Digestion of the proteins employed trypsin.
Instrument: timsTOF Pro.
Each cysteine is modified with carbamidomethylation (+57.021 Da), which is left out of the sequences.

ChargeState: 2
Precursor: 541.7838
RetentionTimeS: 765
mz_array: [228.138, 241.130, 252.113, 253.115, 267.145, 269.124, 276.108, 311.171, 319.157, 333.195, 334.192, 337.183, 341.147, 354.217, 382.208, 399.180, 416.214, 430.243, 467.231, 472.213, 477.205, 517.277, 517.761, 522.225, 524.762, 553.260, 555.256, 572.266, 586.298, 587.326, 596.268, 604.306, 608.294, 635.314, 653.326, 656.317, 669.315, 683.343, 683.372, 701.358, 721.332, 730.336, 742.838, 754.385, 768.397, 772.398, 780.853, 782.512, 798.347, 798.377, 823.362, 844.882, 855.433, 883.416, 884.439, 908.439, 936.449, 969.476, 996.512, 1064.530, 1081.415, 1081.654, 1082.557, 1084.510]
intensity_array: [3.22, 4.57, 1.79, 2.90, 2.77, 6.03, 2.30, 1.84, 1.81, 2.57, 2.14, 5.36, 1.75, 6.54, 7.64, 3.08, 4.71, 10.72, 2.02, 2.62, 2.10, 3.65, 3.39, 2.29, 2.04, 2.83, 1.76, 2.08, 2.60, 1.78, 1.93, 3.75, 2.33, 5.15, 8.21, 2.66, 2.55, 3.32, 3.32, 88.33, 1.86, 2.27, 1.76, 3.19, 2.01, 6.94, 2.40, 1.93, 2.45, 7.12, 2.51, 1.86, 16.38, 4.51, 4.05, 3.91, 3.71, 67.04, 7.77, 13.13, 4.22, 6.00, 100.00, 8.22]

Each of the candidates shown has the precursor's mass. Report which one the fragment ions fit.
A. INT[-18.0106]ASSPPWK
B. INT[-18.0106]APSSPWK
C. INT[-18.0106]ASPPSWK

Answer: B
Matched fragment ions of the b and y series: 11 for A, 13 for B and 10 for C.

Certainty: 90%
Peak labels:
y2 +WK: 333.195
y3 +P: 430.243
y4 +S: 517.277
y5 +S: 604.306
y6 +P: 701.358
y7 +A: 772.398
y8 +T[-18.0106]: 855.433
y9 +N: 969.476
b2 +IN: 228.138
b3 +T[-18.0106]: 311.171
b4 +A: 382.208
b7 +PSS: 653.326
b9 +PW: 936.449
y5-H2O: 586.298
y6-H2O: 683.343
y7-H2O: 754.385
b7-H2O: 635.314
precursor: 1082.557
int NT[-18.0106]A: 269.124
int PSSPW: 555.256